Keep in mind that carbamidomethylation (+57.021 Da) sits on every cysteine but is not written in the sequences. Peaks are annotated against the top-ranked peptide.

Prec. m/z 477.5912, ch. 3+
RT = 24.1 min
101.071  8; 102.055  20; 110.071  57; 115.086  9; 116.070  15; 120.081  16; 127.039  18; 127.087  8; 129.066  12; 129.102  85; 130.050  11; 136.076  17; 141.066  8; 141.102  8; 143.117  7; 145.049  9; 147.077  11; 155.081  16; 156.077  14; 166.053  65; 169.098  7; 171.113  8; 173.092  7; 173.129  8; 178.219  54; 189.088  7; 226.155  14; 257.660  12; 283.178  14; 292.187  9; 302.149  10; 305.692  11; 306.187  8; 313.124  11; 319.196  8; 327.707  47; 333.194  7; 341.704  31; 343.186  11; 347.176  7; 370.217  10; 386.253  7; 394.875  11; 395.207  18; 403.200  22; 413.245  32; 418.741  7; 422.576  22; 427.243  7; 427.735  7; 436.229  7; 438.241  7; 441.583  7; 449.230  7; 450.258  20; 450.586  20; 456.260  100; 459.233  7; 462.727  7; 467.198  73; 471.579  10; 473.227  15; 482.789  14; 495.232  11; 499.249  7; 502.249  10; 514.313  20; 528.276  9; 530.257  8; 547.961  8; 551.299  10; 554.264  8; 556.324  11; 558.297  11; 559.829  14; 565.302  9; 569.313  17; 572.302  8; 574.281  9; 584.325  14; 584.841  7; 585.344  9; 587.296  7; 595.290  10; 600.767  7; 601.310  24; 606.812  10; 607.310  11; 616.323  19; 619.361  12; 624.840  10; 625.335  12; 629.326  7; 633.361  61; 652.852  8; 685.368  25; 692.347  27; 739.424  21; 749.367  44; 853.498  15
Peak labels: 101.071 [imm(Q)] | 102.055 [y1-CH4SO] | 120.081 [imm(F)] | 166.053 [y1] | 257.660 [b4++] | 283.178 [int(GPK)] | 302.149 [int(PGF)] | 306.187 [b5++] | 313.124 [y2] | 333.194 [b6-NH3++] | 341.704 [b6++] | 370.217 [b7++] | 386.253 [b3] | 403.200 [y4-CH4SO] | 418.741 [b8++] | 456.260 [p-CH4SO+++] | 459.233 [y9++] | 467.198 [y4] | 482.789 [b9++] | 514.313 [b4] | 559.829 [b11++] | 569.313 [y11-CH4SO++] | 595.290 [y5] | 601.310 [y11++] | 624.840 [b12-NH3++] | 633.361 [b12++] | 685.368 [y7-CH4SO] | 692.347 [y6] | 739.424 [b7] | 749.367 [y7]
Match: TKRQPAGPKPGFM[Oxidation]
Estimated confidence: 0.99
Molecular formula: C63H103N19O17S
Theoretical neutral mass: 1429.7500 Da
Matched intensity: 43%
Bonds covered: 10 of 12
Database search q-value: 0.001
Protein match: Predicted protein (F2CTM9)
Residues: 155-167
Precursor neutral mass: 1429.752 Da
Order taken from the database: T1-K2, P10-G11

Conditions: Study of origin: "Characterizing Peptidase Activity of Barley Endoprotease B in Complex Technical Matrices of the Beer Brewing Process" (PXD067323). The study's record names Hordeum vulgare subsp. vulgare and Komagataella phaffii. Protease: none. Fragmentation: HCD; instrument: Orbitrap Fusion Lumos.